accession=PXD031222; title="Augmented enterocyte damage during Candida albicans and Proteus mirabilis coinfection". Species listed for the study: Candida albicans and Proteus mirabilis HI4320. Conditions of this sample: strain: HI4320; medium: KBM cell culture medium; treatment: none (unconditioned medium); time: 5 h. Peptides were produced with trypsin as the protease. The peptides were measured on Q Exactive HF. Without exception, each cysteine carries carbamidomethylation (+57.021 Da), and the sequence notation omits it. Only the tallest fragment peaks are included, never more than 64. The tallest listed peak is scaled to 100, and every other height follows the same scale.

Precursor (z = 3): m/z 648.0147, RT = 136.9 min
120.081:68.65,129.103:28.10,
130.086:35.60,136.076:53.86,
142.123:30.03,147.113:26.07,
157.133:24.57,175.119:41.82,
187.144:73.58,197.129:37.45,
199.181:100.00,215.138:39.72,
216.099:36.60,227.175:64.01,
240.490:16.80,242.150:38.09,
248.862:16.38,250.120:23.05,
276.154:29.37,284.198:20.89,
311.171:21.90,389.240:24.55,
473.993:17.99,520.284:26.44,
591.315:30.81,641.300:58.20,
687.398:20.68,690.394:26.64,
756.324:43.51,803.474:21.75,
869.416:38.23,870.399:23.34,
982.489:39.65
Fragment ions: Imm-Y = 136.076, y1 = 175.119, a2 = 199.181, b2 = 227.175, y5 = 641.300, y6 = 756.324, y7 = 869.416, y8 = 982.489
Sequences that fit:
1. LLLQYDTIIIDEAHER (fairly confident, 90%)
Mods: none
Molecular formula: C87H140N22O28
Calculated monoisotopic mass: 1941.0207 Da
Mass error: +0.8 ppm
Cleavages seen: 6 of 15
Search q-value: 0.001
Source protein: RNA helicase (hrpA, B4ETS2)
Taxon: Proteus mirabilis
Observed mass: 1941.022 Da
Order not fixed by the main ion series: L3-I8, E12-E15